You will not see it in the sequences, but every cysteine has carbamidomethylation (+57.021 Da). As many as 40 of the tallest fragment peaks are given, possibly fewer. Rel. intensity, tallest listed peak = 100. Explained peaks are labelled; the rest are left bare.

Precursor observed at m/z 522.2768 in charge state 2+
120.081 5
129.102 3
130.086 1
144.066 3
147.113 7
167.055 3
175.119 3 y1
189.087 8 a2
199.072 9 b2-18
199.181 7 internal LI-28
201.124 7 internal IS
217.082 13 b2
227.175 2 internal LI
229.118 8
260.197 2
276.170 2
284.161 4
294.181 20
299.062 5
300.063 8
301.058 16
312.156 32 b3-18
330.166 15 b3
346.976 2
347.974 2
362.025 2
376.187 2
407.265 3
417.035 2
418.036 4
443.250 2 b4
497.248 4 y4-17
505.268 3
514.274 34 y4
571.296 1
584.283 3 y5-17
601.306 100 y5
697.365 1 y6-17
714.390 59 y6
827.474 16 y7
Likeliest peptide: DTLISPQNR - 99%
Modifications: none | Theoretical neutral mass: 1042.5407 Da | Backbone bonds with an ion: 5 of 8 | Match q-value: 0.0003

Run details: Species in the dataset: Spodoptera frugiperda and Trichoplusia ni. Conditions of this sample: strain: High Five; material: cells; extract: tryptic peptides, high pH reversed-phase prefractionated; method: MaxQuant Andromeda peak list, HCD FTMS. Digested with trypsin. Fragment peaks have been charge-reduced to 1+ wherever their charge could be determined.